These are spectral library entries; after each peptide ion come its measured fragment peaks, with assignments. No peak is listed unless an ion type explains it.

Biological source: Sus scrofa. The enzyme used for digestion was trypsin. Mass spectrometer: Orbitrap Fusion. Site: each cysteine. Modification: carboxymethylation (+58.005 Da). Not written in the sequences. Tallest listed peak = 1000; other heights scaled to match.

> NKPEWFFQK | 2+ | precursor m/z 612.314
120.080/88 <F immonium>
129.102/532 <y1-H2O>
130.086/39 <y1-NH3>
147.112/83 <y1>
225.134/60 <b2-H2O>
226.118/333 <b2-NH3>
243.145/112 <b2>
258.144/39 <y2-NH3>
275.169/56 <y2>
413.183/54 <internal PEW>
422.241/85 <y3>
491.247/103 <y7^2>
555.297/50 <y8^2>
569.310/78 <y4>
603.798/110 <parent-NH3^2>
707.318/52 <internal PEWFF>
755.402/173 <y5>
835.384/52 <internal PEWFFQ>
981.483/1000 <y7>
Match probability: 99%

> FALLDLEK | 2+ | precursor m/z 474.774
120.081/1000 <F immonium>
129.102/37 <y1-H2O>
130.086/30 <y1-NH3>
147.113/74 <y1>
157.133/27 <internal AL-CO>
185.128/24 <internal AL>
191.118/632 <a2>
199.180/45 <internal LL-CO>
201.123/39 <internal LD-CO>
215.139/15 <internal LE-CO>
219.113/352 <b2>
227.175/24 <internal LL>
229.118/28 <internal LD>
243.134/27 <internal LE>
258.145/58 <y2-H2O>
276.155/95 <y2>
332.197/54 <b3>
342.203/140 <internal LLD>
358.162/42 <internal DLE>
365.721/18 <y6^2>
389.240/136 <y3>
413.239/37 <internal ALLD>
455.286/16 <internal LLDL>
471.245/79 <internal LDLE>
504.267/213 <y4>
617.350/375 <y5>
712.428/12 <y6-H2O>
730.433/648 <y6>
801.470/282 <y7>
Match probability: 99%

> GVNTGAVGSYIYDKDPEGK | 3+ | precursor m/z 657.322
157.097/141 <b2>
204.134/339 <y2>
430.229/1000 <y4>
673.351/240 <y6>
686.325/441 <y12^2>
735.858/306 <y13^2>
736.360/313 <y13^2 iso1>
771.372/187 <y14^2>
788.378/227 <y7>
799.888/748 <y15^2>
850.411/242 <y16^2>
898.924/259 <y17-NH3^2>
907.432/316 <y17^2>
951.440/565 <y8>
1002.486/249 <b11-NH3>
1064.526/188 <y9>
1227.587/163 <y10>
1371.643/281 <y12>
Match probability: 99%

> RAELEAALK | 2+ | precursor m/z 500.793
129.101/521 <y1-H2O>
130.085/284 <y1-NH3>
147.112/542 <y1>
242.185/52 <y2-H2O>
260.196/274 <y2>
331.234/68 <y3>
335.679/98 <b6^2>
357.188/39 <b3>
371.197/57 <b7^2>
402.271/134 <y4>
470.271/33 <b4>
491.787/59 <parent-H2O^2>
492.280/165 <parent-NH3^2>
571.322/31 <a5>
599.315/271 <b5>
644.402/30 <y6>
713.395/187 <a7>
724.365/50 <b7-NH3>
741.390/1000 <b7>
826.479/282 <a8>
854.473/575 <b8>
Match probability: 99%

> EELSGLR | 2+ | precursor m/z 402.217
102.055/60 <a1>
158.093/35 <y1-NH3>
173.129/54 <internal LS-CO>
175.119/210 <y1>
183.113/21 <internal LS-H2O>
201.123/54 <internal LS>
216.633/13 <y4^2>
231.098/156 <a2>
240.134/13 <internal LSG-H2O>
241.082/149 <b2-H2O>
258.145/17 <internal LSG>
259.093/78 <b2>
264.169/14 <y5-H2O^2>
271.176/21 <y2-NH3>
273.174/26 <y5^2>
288.203/55 <y2>
328.199/28 <y3-NH3>
345.225/375 <y3>
354.166/26 <b3-H2O>
414.247/36 <y4-H2O>
415.233/48 <y4-NH3>
432.257/1000 <y4>
441.199/21 <b4-H2O>
527.331/31 <y5-H2O>
528.320/19 <y5-NH3>
545.340/409 <y5>
656.370/13 <y6-H2O>
674.381/28 <y6>
Match probability: 99%